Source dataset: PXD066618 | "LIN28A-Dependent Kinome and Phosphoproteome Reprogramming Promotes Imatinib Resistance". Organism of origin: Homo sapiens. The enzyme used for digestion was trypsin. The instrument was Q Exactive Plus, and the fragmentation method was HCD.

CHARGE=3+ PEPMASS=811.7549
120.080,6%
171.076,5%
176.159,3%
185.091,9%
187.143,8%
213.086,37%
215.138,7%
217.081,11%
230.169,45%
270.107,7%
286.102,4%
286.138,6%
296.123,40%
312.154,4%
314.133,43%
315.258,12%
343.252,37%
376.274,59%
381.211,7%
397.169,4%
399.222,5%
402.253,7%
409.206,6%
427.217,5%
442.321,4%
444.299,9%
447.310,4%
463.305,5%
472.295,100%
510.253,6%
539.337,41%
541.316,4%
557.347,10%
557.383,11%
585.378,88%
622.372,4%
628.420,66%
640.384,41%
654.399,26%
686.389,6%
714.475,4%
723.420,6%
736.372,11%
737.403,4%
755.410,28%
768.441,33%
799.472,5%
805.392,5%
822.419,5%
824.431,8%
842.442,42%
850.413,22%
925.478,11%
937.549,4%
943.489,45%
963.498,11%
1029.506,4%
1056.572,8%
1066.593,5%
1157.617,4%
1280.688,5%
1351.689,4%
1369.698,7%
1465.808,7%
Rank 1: [TMT6plex]-LEIC[Trioxidation]NLTPDTLTSDTYK[TMT6plex] (90%)
Modifications: a TMT 6/10/11-plex tag on the N-terminus, trioxidation on C4 and a TMT 6/10/11-plex tag on K17
Chemical formula: C99[13C]8H175N21[15N]2O38S
Calculated mass: 2432.2398 Da
Mass error: +1.3 ppm
Bond coverage: 15 of 16
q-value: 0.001
From protein: Calpain-2 catalytic subunit (CAPN2, P17655)
Position in protein: 338-354
Fragment ions: int PD-CO 185.09, int LT-CO 187.14, int PD 213.09, int LT 215.14, int DT 217.08, intact tag 230.17, int TPD-H2O 296.12, int TPD 314.13, a1 315.26, b1 343.25, y1 376.27, int LTPD 427.22, a2 444.30, b2 472.30, y2 539.34, a3 557.38, b3 585.38, y3-H2O 622.37, y3 640.38, b4 736.37, y4-H2O 737.40, y4 755.41, a5 822.42, y5-H2O 824.43, y5 842.44, b5 850.41, y6-H2O 925.48, y6 943.49, b6 963.50, y7 1056.57, y8 1157.62, y10-H2O 1351.69, y10 1369.70